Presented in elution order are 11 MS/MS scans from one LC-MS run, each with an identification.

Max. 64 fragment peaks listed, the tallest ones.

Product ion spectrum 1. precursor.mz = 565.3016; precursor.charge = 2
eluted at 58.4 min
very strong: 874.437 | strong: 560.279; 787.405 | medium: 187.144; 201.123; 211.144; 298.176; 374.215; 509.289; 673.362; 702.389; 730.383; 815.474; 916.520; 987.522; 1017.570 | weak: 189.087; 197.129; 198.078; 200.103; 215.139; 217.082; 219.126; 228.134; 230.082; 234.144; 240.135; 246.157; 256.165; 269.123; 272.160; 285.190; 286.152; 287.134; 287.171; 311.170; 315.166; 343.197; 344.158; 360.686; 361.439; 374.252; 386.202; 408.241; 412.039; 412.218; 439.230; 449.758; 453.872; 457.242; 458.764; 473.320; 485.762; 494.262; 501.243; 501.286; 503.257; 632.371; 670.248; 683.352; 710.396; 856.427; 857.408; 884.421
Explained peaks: y9 (874.437), y8 (787.405), y5 (560.279), y7 (730.383), y10 (987.522), y3 (374.215), int LS (201.123), y6 (673.362), b3 (256.165), b4 (343.197), b6 (457.242), y9-18 (856.427), y4 (503.257), int LSGG (315.166), y2-17 (286.152), y10^2 (494.262), y9-17 (857.408), b6-18 (439.230), int ALS (272.160), int GGI (228.134), int AQ (200.103)
Proposed peptide: AALSGGIGEAQR
P(correct): 0.99
Intensity explained: 67%
Protein match: Uncharacterized protein (CT0657, Q8KEN0)
Taxon: Chlorobaculum tepidum
Precursor neutral mass: 1128.589 Da
Stretches of unproven order: A10-R12

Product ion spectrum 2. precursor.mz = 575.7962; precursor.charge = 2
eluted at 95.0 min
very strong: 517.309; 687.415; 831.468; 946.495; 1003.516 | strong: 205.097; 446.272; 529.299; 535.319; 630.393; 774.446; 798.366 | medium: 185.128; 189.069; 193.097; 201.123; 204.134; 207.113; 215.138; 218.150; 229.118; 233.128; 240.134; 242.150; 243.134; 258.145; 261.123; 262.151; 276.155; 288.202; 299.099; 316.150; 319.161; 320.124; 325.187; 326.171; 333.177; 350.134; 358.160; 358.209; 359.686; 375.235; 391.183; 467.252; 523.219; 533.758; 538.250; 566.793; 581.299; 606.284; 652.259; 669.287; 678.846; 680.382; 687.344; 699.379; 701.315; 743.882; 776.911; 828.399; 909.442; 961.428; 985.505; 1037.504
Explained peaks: y5 (517.309), y7 (687.415), y9 (831.468), y11 (1003.516), y10 (946.495), y8 (774.446), b2 (205.097), y6 (630.393), y4 (446.272), y2 (262.151), b3 (320.124), int SGI (258.145), int LS (201.123), y11-18 (985.505), y3 (375.235), int SGI-18 (240.134), int GIA (242.150), prec-18^2 (566.793), int IA (185.128), y3-17 (358.209)
Proposed peptide: FGDGSGIAALSR
P(correct): 0.99
Intensity explained: 55%
Protein match: RecBCD enzyme subunit RecD (recD, Q8KDI0)
Taxon: Chlorobaculum tepidum
Precursor neutral mass: 1149.578 Da
Stretches of unproven order: S11-R12
Probably mixed in: GMYPYFDEK (2+, m/z 575.25): b2 (189.069), y2 (276.155), y3 (391.183), y4 (538.250), y5 (701.315), y6 (798.366), y7 (961.428)

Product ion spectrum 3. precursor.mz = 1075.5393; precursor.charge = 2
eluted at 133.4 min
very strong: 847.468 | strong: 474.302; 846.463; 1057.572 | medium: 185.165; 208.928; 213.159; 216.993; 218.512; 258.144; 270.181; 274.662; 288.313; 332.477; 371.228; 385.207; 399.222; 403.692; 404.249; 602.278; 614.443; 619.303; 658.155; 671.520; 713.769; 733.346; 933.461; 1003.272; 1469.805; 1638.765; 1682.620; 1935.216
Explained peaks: y9 (933.461), y16 (1638.765), b2 (213.159), int IGS (258.144), y6-17 (602.278), b4 (399.222), b3 (270.181), y7 (733.346), y6 (619.303), a4 (371.228), a2 (185.165)
Proposed peptide: LVGEIGSGPMYLSINSAEQGK
P(correct): 0.90
Intensity explained: 28%
Protein match: Acyloxyacyl hydrolase (CT2270, Q8KA97)
Taxon: Chlorobaculum tepidum
Precursor neutral mass: 2149.064 Da
Stretches of unproven order: L1-V2, G6-L12, S13-I14, S16-K21

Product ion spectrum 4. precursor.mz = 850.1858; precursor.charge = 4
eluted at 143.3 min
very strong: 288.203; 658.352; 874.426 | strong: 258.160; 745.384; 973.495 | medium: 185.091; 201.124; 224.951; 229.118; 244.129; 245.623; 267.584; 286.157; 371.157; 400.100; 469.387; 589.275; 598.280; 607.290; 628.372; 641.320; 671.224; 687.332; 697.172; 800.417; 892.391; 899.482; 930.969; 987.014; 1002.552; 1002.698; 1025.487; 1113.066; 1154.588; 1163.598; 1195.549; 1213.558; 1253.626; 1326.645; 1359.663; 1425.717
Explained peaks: y2 (288.203), y8 (874.426), y6 (658.352), y7 (745.384), y9 (973.495), a2 (258.160), y13 (1359.663), b14 (1425.717), int LD (229.118), b12-18 (1195.549), y19^2 (987.014), int LS (201.124), b13 (1326.645), b23-18^2 (1154.588), b12-18^2 (598.280), b23^2 (1163.598), int DK (244.129), b10 (1025.487), b12 (1213.558), b22^2 (1113.066), y6-17 (641.320), int PSAD (371.157), b2 (286.157), b12^2 (607.290), int SP (185.091)
Proposed peptide: WVSTGHTQGASTIVLSGLDKGETVVESPSADLR
P(correct): 0.90
Intensity explained: 78%
Protein match: Multidrug resistance protein MdtA-like C-terminal permuted SH3 domain-containing protein (CT2048, Q8KAV3)
Taxon: Chlorobaculum tepidum
Precursor neutral mass: 3396.714 Da
Stretches of unproven order: W1-V2, S3-A10, S11-T12, L15-K20, G21-E22, P28-D31, L32-R33

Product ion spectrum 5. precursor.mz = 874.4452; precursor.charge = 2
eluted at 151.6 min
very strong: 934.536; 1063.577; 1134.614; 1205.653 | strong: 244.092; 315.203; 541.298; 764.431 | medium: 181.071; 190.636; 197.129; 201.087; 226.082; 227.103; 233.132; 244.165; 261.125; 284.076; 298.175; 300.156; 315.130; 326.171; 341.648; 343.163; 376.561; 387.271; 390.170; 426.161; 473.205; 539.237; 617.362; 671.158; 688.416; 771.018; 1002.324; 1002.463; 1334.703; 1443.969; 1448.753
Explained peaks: y8 (934.536), y11 (1205.653), y10 (1134.614), y9 (1063.577), y6 (764.431), int EN (244.092), int AEN (315.130), y12 (1334.703), y3 (387.271), b3 (300.156), int EN-18 (226.082), int AE (201.087), y5 (617.362)
Proposed peptide: VAENEAAEGLFTELVR
P(correct): 0.99
Intensity explained: 60%
Protein match: Light-independent protochlorophyllide reductase subunit B (bchB, Q9F715)
Taxon: Chlorobaculum tepidum
Precursor neutral mass: 1746.876 Da
Stretches of unproven order: V1-E3, G9-L10, T12-E13, L14-R16

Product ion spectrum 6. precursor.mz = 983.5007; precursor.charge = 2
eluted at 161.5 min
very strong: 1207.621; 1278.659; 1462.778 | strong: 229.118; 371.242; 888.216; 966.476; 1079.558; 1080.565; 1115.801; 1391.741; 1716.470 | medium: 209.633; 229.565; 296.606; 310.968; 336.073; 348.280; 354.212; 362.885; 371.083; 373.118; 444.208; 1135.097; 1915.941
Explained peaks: y11 (1207.621), y12 (1278.659), y14 (1462.778), y8 (966.476), y13 (1391.741), y9+i (1080.565), y9 (1079.558), y3 (371.242), y3-17 (354.212), b4-18 (373.118)
Proposed peptide: MDSGIALAGALGYNFNPVR
P(correct): 0.90
Intensity explained: 60%
Protein match: Hemagglutinin-related protein (CT0068, Q8KGA0)
Taxon: Chlorobaculum tepidum
Precursor neutral mass: 1964.987 Da
Stretches of unproven order: M1-I5, G9-A10, G12-N16, P17-R19

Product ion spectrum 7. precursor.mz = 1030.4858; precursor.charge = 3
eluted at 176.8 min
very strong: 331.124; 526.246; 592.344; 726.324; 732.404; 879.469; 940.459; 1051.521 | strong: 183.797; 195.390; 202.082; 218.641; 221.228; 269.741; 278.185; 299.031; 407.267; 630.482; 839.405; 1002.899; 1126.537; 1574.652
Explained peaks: y11-64 (1051.521), b9 (940.459), b5 (526.246), y6 (592.344), y8-64 (732.404), int SNE (331.124), b7 (726.324), y9-64 (879.469), b10 (1126.537), y3 (407.267), b8 (839.405)
Proposed peptide: GLSHMAELTWISNEYELGDFGM[Oxidation]GGAFIK
P(correct): 0.90
Intensity explained: 64%
Protein match: Sulfide-quinone reductase, putative (CT0117, Q8KG51)
Taxon: Chlorobaculum tepidum
Precursor neutral mass: 3088.436 Da
Stretches of unproven order: G1-M5, A6-E7, I11-M22, G23-A25, F26-K28

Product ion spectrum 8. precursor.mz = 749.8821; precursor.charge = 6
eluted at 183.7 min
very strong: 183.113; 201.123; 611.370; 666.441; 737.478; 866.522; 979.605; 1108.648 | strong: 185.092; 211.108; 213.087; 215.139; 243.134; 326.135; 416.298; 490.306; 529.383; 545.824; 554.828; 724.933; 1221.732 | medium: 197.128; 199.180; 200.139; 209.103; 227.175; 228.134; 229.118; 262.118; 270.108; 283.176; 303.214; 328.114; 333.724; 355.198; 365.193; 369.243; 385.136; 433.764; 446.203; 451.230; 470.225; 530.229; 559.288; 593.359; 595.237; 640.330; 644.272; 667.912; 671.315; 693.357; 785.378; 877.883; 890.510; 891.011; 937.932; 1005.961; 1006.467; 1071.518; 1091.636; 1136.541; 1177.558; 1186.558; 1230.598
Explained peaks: a2 (201.123), y10^2 (611.370), y7 (866.522), y9 (1108.648), y6 (737.478), y8 (979.605), y5 (666.441), y9^2 (554.828), b2-18 (211.108), int LE (243.134), y4 (529.383), int LE-28 (215.139), y3 (416.298), y9-18^2 (545.824), y10 (1221.732), y8^2 (490.306), int DP (213.087), int PS (185.092), y12^2 (724.933), b3-18 (326.135), y5^2 (333.724), y3-17^2 (200.139), int PDG (270.108), int FN (262.118), int PSFN (446.203), y11^2 (667.912), y15^2+i (891.011), int PGK (283.176), int LN (228.134), y6^2 (369.243), y2 (303.214), y15^2 (890.510), y7^2 (433.764), int LL-28 (199.180), b2 (229.118), int DPDG (385.136), int PDGIM[Oxidation]N (644.272), int LNH (365.193), int LL (227.175), int PSFNL (559.288), int PDGIM[Oxidation] (530.229), int PGKLED (640.330), int AH (209.103), int DPD (328.114), int LEAH (451.230), b6-18 (595.237)
Proposed peptide: EVDPDGIM[Oxidation]NPGKLEDYEALNHIFTPSFNLLELEAHILKR
P(correct): 0.90
Intensity explained: 84%
Protein match: Oxidoreductase, FAD-binding (CT1139, Q8KDB5)
Taxon: Chlorobaculum tepidum
Precursor neutral mass: 4493.249 Da
Stretches of unproven order: E1-V2, D3-T24, P25-F27, K38-R39

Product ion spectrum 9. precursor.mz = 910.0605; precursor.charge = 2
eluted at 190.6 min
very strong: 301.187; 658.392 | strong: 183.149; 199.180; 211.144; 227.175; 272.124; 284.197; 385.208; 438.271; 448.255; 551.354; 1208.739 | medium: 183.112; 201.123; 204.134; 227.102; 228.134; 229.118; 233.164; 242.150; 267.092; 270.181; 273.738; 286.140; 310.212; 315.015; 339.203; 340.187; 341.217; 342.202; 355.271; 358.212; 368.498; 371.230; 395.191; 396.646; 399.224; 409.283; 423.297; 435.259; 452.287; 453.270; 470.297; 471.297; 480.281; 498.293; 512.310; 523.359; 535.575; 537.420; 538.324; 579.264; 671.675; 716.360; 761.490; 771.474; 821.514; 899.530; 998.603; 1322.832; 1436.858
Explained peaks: y3 (301.187), y6 (658.392), a2 (199.180), b2 (227.175), b3 (284.197), y11 (1208.739), int LP (211.144), int LP-28 (183.149), int PLVQ (438.271), int PLVQL (551.354), y4 (448.255), int LGVD (385.208), int GVD (272.124), b5 (498.293), int QLPI (452.287), y7 (771.474), int PLV (310.212), int DL (229.118), int PIF (358.212), int DL-28 (201.123), b5-18 (480.281), y2 (204.134), int LGV (270.181), int LPIF (471.297), y13 (1436.858), int QL (242.150), int LVQ (341.217), y9 (998.603), a5 (470.297), int VQ (228.134), y8 (899.530), int QLP (339.203), b8 (821.514), int LPLV (423.297)
Proposed peptide: LLGVDLPLVQLPIFPGK
P(correct): 0.99
Intensity explained: 78%
Protein match: HPr kinase/phosphorylase (hprK, Q8KBZ7)
Taxon: Chlorobaculum tepidum
Precursor neutral mass: 1818.106 Da
Stretches of unproven order: P7-L8, P12-I13, G16-K17

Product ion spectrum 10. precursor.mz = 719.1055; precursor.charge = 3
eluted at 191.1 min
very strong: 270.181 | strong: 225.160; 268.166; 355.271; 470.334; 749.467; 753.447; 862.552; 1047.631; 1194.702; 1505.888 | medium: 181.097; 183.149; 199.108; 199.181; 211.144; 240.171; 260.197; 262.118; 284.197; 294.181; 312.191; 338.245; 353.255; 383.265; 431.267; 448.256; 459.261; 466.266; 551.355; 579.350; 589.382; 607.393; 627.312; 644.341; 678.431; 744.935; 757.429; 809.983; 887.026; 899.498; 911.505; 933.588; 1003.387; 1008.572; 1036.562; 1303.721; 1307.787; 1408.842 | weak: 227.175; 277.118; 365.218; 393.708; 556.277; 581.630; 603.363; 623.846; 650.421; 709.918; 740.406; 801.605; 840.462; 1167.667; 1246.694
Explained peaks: b3 (270.181), y4 (470.334), y14^2 (753.447), y14 (1505.888), y11 (1194.702), y7 (749.467), int LPG (268.166), y10 (1047.631), y8 (862.552), y3-18 (355.271), y17^2 (887.026), y6 (678.431), y9 (933.588), y5 (607.393), int LP (211.144), int IPT-18 (294.181), int IPT (312.191), int PT-18 (181.097), int PT (199.108), y2 (260.197), int PGIPTL (579.350), y12 (1307.787), int GLL (284.197), int LP-28 (183.149), b4 (383.265), int PTLFNA (644.341), int PTLF (459.261), int PGIPT (466.266), y15^2 (809.983), int LL-28 (199.181), y13 (1408.842), y14-17^2 (744.935), int FN (262.118), b7 (650.421), int LL (227.175), int PGIP (365.218)
Proposed peptide: VGLLPGIPTLFNALAAHPLLK
P(correct): 0.99
Intensity explained: 77%
Protein match: Long-chain-fatty-acid--CoA ligase (fadD, Q8KGC2)
Taxon: Chlorobaculum tepidum
Precursor neutral mass: 2154.295 Da
Stretches of unproven order: V1-L3, P5-G6, P18-L19, L20-K21

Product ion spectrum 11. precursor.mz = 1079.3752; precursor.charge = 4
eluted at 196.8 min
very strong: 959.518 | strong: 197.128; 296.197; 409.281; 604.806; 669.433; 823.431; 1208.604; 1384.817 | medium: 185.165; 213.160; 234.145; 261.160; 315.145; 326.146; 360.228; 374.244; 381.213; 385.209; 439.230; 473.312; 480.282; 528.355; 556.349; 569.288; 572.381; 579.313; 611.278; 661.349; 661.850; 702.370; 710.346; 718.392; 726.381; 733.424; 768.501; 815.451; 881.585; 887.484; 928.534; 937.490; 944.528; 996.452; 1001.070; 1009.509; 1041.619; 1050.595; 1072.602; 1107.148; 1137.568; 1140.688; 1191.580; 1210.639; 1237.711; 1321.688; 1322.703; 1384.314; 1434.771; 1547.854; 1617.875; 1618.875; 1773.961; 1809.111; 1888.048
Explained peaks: y9 (959.518), int PVV (296.197), b11 (1208.604), int PV (197.128), b8 (823.431), int PVVLFL (669.433), int IPVV (409.281), y26^2+i (1384.817), int PVVLF (556.349), a2 (185.165), b12 (1321.688), y7 (733.424), b2 (213.160), y17 (1773.961), b9 (1009.509), int WQ (315.145), int VLF (360.228), y17^2 (887.484), y3 (381.213), b13 (1434.771), int VLFL (473.312), int PNNI (439.230), y10 (1072.602), b7 (710.346), b14 (1547.854), b11-17 (1191.580), y2 (234.145), y4 (480.282), y26^2 (1384.314), int LF (261.160), y15+i (1618.875), b4 (385.209), int PEGPVV (579.313), int LFL (374.244), b10 (1137.568), int PNN (326.146), y15 (1617.875)
Proposed peptide: IVGDPNNIWQALLIPVVLFLVILGVTGHLHIPEGPVVFSK
P(correct): 0.90
Intensity explained: 69%
Protein match: Heterodisulfide reductase, putative (CT0868, Q8KE24)
Taxon: Chlorobaculum tepidum
Precursor neutral mass: 4313.472 Da
Stretches of unproven order: I1-V2, G3-D4, P5-N7, P15-L23, G24-V25, T26-H30, P32-E33, G34-V36, S39-K40

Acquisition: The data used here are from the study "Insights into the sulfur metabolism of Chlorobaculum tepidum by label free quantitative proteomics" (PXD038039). Organism: Chlorobaculum tepidum TLS. Digestion enzyme: trypsin. Fragmented using HCD.